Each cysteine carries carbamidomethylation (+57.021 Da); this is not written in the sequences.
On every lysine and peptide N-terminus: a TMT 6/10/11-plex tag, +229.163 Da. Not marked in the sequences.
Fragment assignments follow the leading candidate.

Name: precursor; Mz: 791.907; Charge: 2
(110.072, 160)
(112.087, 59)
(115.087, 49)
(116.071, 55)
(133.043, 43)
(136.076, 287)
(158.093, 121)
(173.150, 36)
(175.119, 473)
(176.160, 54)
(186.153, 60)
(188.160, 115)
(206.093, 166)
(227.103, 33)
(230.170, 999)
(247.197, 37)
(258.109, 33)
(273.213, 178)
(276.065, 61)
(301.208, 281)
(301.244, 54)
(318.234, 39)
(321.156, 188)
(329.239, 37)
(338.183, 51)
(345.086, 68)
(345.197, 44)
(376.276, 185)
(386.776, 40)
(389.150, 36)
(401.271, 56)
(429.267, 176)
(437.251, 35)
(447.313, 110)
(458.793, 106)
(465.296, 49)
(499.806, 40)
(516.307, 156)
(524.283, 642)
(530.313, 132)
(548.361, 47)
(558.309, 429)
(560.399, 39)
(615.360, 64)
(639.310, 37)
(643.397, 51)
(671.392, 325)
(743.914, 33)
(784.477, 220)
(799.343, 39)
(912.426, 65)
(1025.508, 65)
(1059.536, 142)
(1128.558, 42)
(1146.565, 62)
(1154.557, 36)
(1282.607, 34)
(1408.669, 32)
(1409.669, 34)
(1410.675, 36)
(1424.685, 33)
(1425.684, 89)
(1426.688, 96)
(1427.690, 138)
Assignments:
y1 +R: 175.119
y2 +Y: 338.183
y3 +V: 437.251
y4 +S: 524.283
y5 +D: 639.310
y6 +C: 799.343
y7 +L: 912.426
y8 +I: 1025.508
y9 +E: 1154.557
y10 +Q: 1282.607
b1 +A: 301.208
b2 +Q: 429.267
b3 +E: 558.309
b4 +I: 671.392
b5 +L: 784.477
b7 +CD: 1059.536
b8 +S: 1146.565
y1-NH3: 158.093
y2-NH3: 321.156
b8-H2O: 1128.558
a1: 273.213
a2: 401.271
a3: 530.313
a4: 643.397
internal QE: 258.109
internal CD: 276.065
internal LCD: 389.150
imm R-NH3: 112.087
imm C(cam): 133.043
imm Y: 136.076
whole tag: 230.170
Rank 1: AQEILCDSVYR - 99%
PTMs: only the fixed ones
Molecular formula: C65[13C]4H112N17[15N]O22S
Calculated mass: 1581.8024 Da
Intensity explained: 70%
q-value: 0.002
Protein: Nebulin (Neb, A0A571BF58)
Protein's organism: Mus musculus
Neutral mass: 1581.799 Da
Peptide ends: one end was not made by the enzyme
Residues whose order the peaks leave open: none

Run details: The origin of the sample is Mus musculus. Sample details: strain: C57BL/6 background; material: tibialis anterior muscle; health: mixed: healthy and Duchenne muscular dystrophy models; time: 16 weeks of age; multiplexed genotypes: wild type, mdx, mdx52 (3 mice each); fraction: IEF fraction 35. Proteolysis: trypsin. Acquisition: HCD on Q Exactive.